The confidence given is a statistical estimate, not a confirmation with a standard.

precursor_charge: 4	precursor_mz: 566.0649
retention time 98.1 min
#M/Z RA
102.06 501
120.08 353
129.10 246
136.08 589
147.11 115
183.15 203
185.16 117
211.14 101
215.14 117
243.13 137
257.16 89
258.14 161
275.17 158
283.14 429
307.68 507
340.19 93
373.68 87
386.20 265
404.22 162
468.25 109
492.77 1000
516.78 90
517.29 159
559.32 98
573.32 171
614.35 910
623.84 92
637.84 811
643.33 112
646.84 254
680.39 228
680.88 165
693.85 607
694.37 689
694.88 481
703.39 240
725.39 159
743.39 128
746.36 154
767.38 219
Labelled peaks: 147.11 is y1, 275.17 is y2, 404.22 is y3, 517.29 is y4, 614.35 is y5, 307.68 is y5++, 743.39 is y6, 646.84 is b11++, 703.39 is b12++, 129.10 is y1-H2O, 257.16 is y2-H2O, 258.14 is y2-NH3, 386.20 is y3-H2O, 725.39 is y6-H2O, 516.78 is b9-H2O++, 573.32 is b10-H2O++, 637.84 is b11-H2O++, 102.06 is a1, 183.15 is int. PI-CO, 211.14 is int. PI, 215.14 is int. EI-CO, 243.13 is int. EI, 340.19 is int. LEP, 468.25 is int. PIEQ
Assignment: EPEKEIRPALELLEPIEQK (prob. 90%)
Modified residues: none | Precursor mass error: -0.4 ppm | Share of listed intensity explained: 52% | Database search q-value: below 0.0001 | Protein match: Rab GDP dissociation inhibitor beta (GDI2, P50395) | Residues: 361-379 | Species: Homo sapiens | Neutral mass: 2260.230 Da | Residues whose order the peaks leave open: E1-E11

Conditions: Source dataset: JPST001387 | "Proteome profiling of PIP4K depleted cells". Organism: Homo sapiens. Recorded for this sample: strain: U2OS; material: cells. Protease: trypsin. Instrument used: Q Exactive.